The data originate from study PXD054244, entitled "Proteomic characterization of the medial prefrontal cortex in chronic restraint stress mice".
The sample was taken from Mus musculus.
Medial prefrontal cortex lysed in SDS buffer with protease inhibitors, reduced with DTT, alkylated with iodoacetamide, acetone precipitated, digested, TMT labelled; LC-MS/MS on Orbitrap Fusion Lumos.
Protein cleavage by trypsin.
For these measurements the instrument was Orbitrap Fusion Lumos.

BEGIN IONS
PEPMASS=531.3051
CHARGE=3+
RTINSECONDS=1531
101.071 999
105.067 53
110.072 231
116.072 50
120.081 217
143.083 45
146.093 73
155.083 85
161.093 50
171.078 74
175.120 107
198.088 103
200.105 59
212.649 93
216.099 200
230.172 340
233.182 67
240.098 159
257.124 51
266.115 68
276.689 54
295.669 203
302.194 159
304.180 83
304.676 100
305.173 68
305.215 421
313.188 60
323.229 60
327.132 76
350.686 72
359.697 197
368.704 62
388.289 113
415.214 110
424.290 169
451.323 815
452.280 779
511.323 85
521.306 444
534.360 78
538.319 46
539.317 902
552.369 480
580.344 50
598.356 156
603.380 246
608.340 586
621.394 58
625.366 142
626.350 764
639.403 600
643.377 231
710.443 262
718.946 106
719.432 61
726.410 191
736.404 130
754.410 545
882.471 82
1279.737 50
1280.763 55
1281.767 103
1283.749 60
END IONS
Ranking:
1) [TMTpro]-FSSQQASTK[TMTpro]	99%
Elemental formula: C57[13C]14H116N14[15N]4O22 | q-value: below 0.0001 | Protein match: PC4 and SFRS1-interacting protein (Psip1, Q99JF8) | Location: 92-100 | Organism: Mus musculus
Labelled peaks: 101.071 [immonium Q]; 120.081 [immonium F]; 198.088 [internal SQ-H2O]; 200.105 [internal QA]; 216.099 [internal SQ]; 257.124 [internal QQ]; 276.689 [y2^2]; 305.215 [tag ion]; 424.290 [a1]; 451.323 [y1]; 452.280 [b1]; 511.323 [a2]; 521.306 [b2-H2O]; 534.360 [y2-H2O]; 539.317 [b2]; 552.369 [y2]; 598.356 [a3]; 608.340 [b3-H2O]; 621.394 [y3-H2O]; 626.350 [b3]; 639.403 [y3]; 710.443 [y4]; 726.410 [a4]; 736.404 [b4-H2O]; 754.410 [b4]; 882.471 [b5]